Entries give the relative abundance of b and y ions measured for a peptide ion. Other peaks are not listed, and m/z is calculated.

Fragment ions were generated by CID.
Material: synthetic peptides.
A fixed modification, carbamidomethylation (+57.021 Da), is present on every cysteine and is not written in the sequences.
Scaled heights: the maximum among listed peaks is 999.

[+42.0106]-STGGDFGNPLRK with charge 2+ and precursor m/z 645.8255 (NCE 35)
231.098	10	b2
288.119	70	b3
303.214	130	y2
342.711	30	y6^2
345.140	30	b4
416.298	899	y3
460.167	110	b5
473.759	70	y8^2
502.270	140	y9^2
513.351	999	y4
530.780	430	y10^2
572.773	110	b11^2
581.304	779	y11^2
607.236	120	b6
627.394	519	y5
664.257	50	b7
684.415	619	y6
778.300	50	b8
831.484	709	y7
875.353	30	b9
946.510	110	y8
988.437	20	b10
1003.532	160	y9
1060.553	130	y10
1144.538	150	b11
1161.601	30	y11

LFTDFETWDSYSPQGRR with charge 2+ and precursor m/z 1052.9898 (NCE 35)
475.744	170	y8^2
477.234	10	b4
613.353	20	y5
624.303	10	b5
626.297	10	y10^2
676.821	170	y11^2
700.385	20	y6
741.342	30	y12^2
753.345	40	b6
814.876	999	y13^2
854.393	40	b7
863.448	40	y7
872.390	60	y14^2
922.914	30	y15^2
950.480	749	y8
996.448	20	y16^2
1040.472	20	b8
1065.507	10	y9
1155.499	130	b9
1251.587	20	y10
1352.634	20	y11
1930.861	40	b16

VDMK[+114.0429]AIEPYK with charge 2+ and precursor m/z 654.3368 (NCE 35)
215.103	10	b2
310.176	40	y2
346.143	20	b3
360.700	10	y6^2
407.229	799	y3
481.769	90	y7^2
536.271	450	y4
547.289	999	y8^2
581.284	30	b9^2
588.281	310	b4
604.803	340	y9^2
659.318	30	b5
720.393	529	y6
772.402	380	b6
901.445	490	b7
962.531	150	y7
1093.571	60	y8
1161.561	120	b9
1208.598	10	y9

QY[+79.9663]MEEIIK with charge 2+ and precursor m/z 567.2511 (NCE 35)
260.197	899	y2
316.187	20	y5^2
372.096	260	b2
373.281	979	y3
381.707	20	y6^2
502.324	999	y4
503.136	200	b3
631.366	430	y5
632.179	150	b4
761.221	180	b5
762.407	659	y6
874.305	130	b6
987.389	160	b7
1005.436	100	y7

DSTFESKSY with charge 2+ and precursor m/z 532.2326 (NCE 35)
182.081	403	y1
203.066	104	b2
269.113	626	y2
304.114	89	b3
380.679	268	y6^2
397.208	253	y3
398.180	75	b7^2
431.203	358	y7^2
441.696	89	b8^2
451.182	194	b4
474.719	89	y8^2
484.240	611	y4
580.225	328	b5
613.283	999	y5
667.257	179	b6
760.351	999	y6
795.352	611	b7
861.399	328	y7
882.384	835	b8

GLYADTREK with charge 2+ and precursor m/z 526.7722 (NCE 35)
171.113	40	b2
267.156	20	y4^2
276.155	30	y2
324.669	40	y5^2
334.176	210	b3
360.188	80	y6^2
389.198	20	b7^2
405.213	140	b4
432.257	100	y3
441.719	999	y7^2
453.719	20	b8^2
498.261	180	y8^2
520.240	80	b5
533.304	380	y4
621.288	20	b6
648.331	400	y5
719.368	450	y6
777.389	50	b7
882.432	180	y7
906.432	100	b8

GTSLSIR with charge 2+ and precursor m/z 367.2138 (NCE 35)
159.076	130	b2
288.203	130	y2
338.703	999	y6^2
359.193	50	b4
375.235	90	y3
446.225	10	b5
575.351	360	y5
676.399	60	y6

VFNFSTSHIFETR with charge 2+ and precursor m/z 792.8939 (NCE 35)
247.144	40	b2
276.167	340	y2
361.187	150	b3
401.714	10	y6^2
405.209	100	y3
495.754	20	y8^2
508.255	100	b4
539.270	50	y9^2
552.278	509	y4
590.793	20	b10^2
595.287	60	b5
612.804	170	y10^2
655.314	10	b11^2
665.362	260	y5
669.826	989	y11^2
696.335	40	b6
743.360	400	y12^2
802.421	380	y6
889.453	490	y7
920.426	180	b8
990.500	559	y8
1033.510	390	b9
1077.532	999	y9
1180.579	160	b10
1224.601	280	y10
1309.621	430	b11
1338.644	160	y11
1410.669	40	b12